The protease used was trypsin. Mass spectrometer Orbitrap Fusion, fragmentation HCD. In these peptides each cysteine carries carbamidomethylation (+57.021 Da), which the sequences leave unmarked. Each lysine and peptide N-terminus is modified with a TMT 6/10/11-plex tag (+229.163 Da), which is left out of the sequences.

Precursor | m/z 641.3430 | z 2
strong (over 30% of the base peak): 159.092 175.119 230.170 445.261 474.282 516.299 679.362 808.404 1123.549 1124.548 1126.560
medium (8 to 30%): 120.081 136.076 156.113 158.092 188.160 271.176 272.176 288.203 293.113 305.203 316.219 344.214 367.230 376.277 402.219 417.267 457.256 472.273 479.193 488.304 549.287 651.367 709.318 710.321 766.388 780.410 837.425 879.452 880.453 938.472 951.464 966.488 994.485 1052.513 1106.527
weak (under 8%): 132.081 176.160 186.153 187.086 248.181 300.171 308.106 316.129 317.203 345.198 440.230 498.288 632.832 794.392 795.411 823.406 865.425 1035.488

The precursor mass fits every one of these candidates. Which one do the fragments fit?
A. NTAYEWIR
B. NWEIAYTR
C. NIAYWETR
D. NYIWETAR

A, NTAYEWIR.

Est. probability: 99%
Fragment matches: y1 at 175.119 | y2 at 288.203 | y3 at 474.282 | y5 at 766.388 | y6 at 837.425 | y7 at 938.472 | b1 at 344.214 | b2 at 445.261 | b3 at 516.299 | b4 at 679.362 | b5 at 808.404 | b6 at 994.485 | y1-17 at 158.092 | y2-17 at 271.176 | y3-17 at 457.256 | b3-18 at 498.288 | a1 at 316.219 | a2 at 417.267 | a3 at 488.304 | a4 at 651.367 | a5 at 780.410 | a6 at 966.488 | precursor-17^2 at 632.832 | internal WI-28 at 272.176 | internal YE at 293.113 | internal WI at 300.171 | internal EW at 316.129 | internal YEW at 479.193 | imm. Y at 136.076 | imm. W at 159.092 | intact tag at 230.170